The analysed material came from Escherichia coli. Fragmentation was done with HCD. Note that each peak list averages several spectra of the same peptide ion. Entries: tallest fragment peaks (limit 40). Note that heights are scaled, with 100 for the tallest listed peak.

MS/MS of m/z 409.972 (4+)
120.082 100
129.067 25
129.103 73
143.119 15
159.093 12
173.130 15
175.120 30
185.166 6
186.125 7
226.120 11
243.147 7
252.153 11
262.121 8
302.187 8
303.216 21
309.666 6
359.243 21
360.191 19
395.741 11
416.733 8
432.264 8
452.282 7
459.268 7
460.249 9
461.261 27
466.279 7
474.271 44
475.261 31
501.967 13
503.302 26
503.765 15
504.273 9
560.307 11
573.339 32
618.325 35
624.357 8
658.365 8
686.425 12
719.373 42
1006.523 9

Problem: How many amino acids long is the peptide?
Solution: It contains 15 residues.

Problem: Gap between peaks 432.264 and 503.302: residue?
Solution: A gap of 71.038 fits alanine (A), residue mass 71.037.

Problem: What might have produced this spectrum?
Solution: GAFNKLSSLTDAEKR
Confidence: 0.99
Alternative assignments: -

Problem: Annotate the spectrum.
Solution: 175.120 y1, 303.216 y2, 432.264 y3, 503.302 y4, 252.153 y4 2+, 618.325 y5, 309.666 y5 2+, 719.373 y6, 360.191 y6 2+, 416.733 y7 2+, 460.249 y8 2+, 1006.523 y9, 503.765 y9 2+, 560.307 y10 2+, 624.357 y11 2+, 129.067 b2, 243.147 y4-H2O 2+, 262.121 int FN, 461.261 int AFNK, 120.082 Imm-F, 504.273 y9 2+ 13C

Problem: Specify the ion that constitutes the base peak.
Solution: The ion observed at m/z 120.082 is Imm-F. It represents the immonium ion of phenylalanine.

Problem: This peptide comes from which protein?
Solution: L-threonine dehydratase catabolic TdcB (tdcB, P0AGF6), residues 61 to 75.

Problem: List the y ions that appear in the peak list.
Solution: y1, y2, y3, y4, y5, y6, y7, y8, y9, y10 and y11.